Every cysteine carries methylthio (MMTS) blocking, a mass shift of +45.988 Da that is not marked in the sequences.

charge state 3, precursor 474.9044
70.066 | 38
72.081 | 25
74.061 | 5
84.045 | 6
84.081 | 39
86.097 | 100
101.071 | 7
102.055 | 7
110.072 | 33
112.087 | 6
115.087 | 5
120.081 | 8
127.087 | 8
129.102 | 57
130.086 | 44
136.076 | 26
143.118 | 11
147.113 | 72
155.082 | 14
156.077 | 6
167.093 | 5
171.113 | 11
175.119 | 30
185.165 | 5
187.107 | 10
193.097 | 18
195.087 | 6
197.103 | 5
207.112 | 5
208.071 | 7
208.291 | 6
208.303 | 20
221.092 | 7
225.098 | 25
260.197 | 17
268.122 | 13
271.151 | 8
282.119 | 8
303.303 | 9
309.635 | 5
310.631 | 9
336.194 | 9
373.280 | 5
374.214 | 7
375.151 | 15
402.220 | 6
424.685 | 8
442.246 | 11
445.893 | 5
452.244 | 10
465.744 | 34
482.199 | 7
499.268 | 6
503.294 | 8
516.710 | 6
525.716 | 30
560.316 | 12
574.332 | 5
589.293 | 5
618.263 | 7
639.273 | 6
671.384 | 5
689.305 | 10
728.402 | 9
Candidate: SHSNHGEVSDLLK
Assignment confidence: secure
PTMs: none
Molecular formula: C59H95N19O22
Theoretical neutral mass: 1421.6899 Da
Precursor error: +1.0 ppm
Matched intensity: 56%
Bond coverage: 10 of 12
Protein match: m7GpppN-mRNA hydrolase (Dcp2, Q9CYC6)
Location: 300-312
Taxon: Mus musculus
Residues the ladder does not order: S3-N4, S9-D10
Ions assigned:
70.066 | 38 unassigned
72.081 | 25 immonium V
74.061 | 5 y1(2+)
84.045 | 6 immonium E-H2O
84.081 | 39 immonium K-NH3
86.097 | 100 immonium L/I
101.071 | 7 unassigned
102.055 | 7 immonium E
110.072 | 33 immonium H
112.087 | 6 unassigned
115.087 | 5 unassigned
120.081 | 8 unassigned
127.087 | 8 unassigned
129.102 | 57 y1-H2O
130.086 | 44 y1-NH3
136.076 | 26 unassigned
143.118 | 11 unassigned
147.113 | 72 y1
155.082 | 14 unassigned
156.077 | 6 unassigned
167.093 | 5 internal HG-CO
171.113 | 11 unassigned
175.119 | 30 unassigned
185.165 | 5 unassigned
187.107 | 10 internal VS
193.097 | 18 unassigned
195.087 | 6 internal HG
197.103 | 5 a2
207.112 | 5 unassigned
208.071 | 7 unassigned
208.291 | 6 unassigned
208.303 | 20 unassigned
221.092 | 7 unassigned
225.098 | 25 b2
260.197 | 17 y2
268.122 | 13 unassigned
271.151 | 8 unassigned
282.119 | 8 b5(2+)
303.303 | 9 unassigned
309.635 | 5 unassigned
310.631 | 9 b6(2+)
336.194 | 9 unassigned
373.280 | 5 y3
374.214 | 7 unassigned
375.151 | 15 b7(2+)
402.220 | 6 unassigned
424.685 | 8 b8(2+)
442.246 | 11 unassigned
445.893 | 5 y12(3+)
452.244 | 10 unassigned
465.744 | 34 unassigned
482.199 | 7 unassigned
499.268 | 6 y9(2+)
503.294 | 8 unassigned
516.710 | 6 b10-H2O(2+)
525.716 | 30 b10(2+)
560.316 | 12 unassigned
574.332 | 5 unassigned
589.293 | 5 unassigned
618.263 | 7 unassigned
639.273 | 6 unassigned
671.384 | 5 unassigned
689.305 | 10 unassigned
728.402 | 9 unassigned

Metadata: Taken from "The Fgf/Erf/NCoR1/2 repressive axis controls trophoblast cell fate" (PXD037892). Derived from Mus musculus. Anti-FLAG M2 co-immunoprecipitation from nuclear extracts of Tbl1x-3xFlag trophoblast stem cells; on-bead trypsin/LysC digestion; nano RSLC coupled to Orbitrap Fusion Lumos or Q Exactive HF. Sample conditions: strain: TSGFP trophoblast stem cell line; material: trophoblast stem cells; genotype: Tbl1x-3xFlag overexpression; treatment: PD0325901; dose: 3 µM; extract: anti-FLAG co-immunoprecipitation of nuclear extract, on-bead digest; method: Q Exactive HF. Enzymatic digestion was performed using trypsin. Precursor fragmentation: HCD.